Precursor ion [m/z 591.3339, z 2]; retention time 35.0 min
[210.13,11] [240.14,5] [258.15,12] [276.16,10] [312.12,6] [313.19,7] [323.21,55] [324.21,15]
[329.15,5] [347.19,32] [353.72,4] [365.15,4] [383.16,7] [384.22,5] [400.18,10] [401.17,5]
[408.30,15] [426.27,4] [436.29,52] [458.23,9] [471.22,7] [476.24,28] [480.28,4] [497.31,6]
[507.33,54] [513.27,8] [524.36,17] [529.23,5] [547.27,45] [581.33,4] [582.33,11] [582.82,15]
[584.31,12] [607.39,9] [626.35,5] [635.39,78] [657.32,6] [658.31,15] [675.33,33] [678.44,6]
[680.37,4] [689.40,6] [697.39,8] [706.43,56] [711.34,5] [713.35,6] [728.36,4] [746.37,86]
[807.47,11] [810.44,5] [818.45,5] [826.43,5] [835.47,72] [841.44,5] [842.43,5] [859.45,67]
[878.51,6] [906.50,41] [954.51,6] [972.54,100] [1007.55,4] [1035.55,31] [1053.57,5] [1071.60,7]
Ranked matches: unknown

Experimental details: The sample was obtained from Homo sapiens. Recorded for this sample: material: cerebral cortex; clinical group: chronic traumatic encephalopathy; extract: sarkosyl-insoluble fraction. Peptides were produced with trypsin as the protease. Acquisition was done on timsTOF Pro.